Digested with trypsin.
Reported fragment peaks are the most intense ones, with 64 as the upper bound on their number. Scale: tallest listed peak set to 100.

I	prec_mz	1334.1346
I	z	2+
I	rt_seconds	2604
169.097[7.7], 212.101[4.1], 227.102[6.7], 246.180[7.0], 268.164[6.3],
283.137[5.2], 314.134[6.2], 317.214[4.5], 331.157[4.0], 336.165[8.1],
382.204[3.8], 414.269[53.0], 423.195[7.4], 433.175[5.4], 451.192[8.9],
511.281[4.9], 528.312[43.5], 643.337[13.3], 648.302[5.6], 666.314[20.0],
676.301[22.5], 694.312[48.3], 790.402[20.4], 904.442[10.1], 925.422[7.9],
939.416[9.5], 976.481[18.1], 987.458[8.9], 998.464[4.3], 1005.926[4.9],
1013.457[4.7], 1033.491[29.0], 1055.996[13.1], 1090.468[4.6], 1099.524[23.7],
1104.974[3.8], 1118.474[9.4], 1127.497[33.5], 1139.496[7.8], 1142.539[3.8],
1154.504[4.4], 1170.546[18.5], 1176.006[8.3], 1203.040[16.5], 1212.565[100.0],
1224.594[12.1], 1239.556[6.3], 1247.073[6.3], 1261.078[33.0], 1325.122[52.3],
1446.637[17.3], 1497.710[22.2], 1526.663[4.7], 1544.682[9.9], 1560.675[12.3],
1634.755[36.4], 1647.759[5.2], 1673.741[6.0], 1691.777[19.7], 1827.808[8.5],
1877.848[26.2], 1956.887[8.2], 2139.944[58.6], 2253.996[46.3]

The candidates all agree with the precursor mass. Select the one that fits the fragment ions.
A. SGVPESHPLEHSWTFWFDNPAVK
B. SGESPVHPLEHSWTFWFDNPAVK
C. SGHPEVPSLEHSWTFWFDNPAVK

Answer: A, SGVPESHPLEHSWTFWFDNPAVK. How many b and y ions does each candidate match? 25 for A, 23 for B and 21 for C.

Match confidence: confident
Fragment annotation: 169.10 is int. PA, 212.10 is int. NP, 227.10 is int. PE, 246.18 is y2, 268.16 is int. PAV, 283.14 is int. NPA, 314.13 is int. PES, 317.21 is y3, 382.20 is int. NPAV, 414.27 is y4, 451.19 is int. PESH, 511.28 is y5-NH3, 528.31 is y5, 643.34 is y6, 666.31 is a7, 676.30 is b7-H2O, 694.31 is b7, 790.40 is y7, 904.44 is b9, 939.42 is b16(2+), 976.48 is y8, 1033.49 is b10, 1056.00 is y17(2+), 1099.52 is y18(2+), 1118.47 is b19-H2O(2+), 1127.50 is b19(2+), 1170.55 is b11, 1176.01 is b20(2+), 1203.04 is b21-NH3(2+), 1212.57 is y20(2+), 1224.59 is y10, 1239.56 is b12-H2O, 1261.08 is b22(2+), 1325.12 is precursor-H2O(2+), 1497.71 is y12, 1544.68 is b14, 1634.76 is y13, 1673.74 is b15-H2O, 1691.78 is b15, 1877.85 is b16, 1956.89 is y16-NH3, 2139.94 is b18, 2254.00 is b19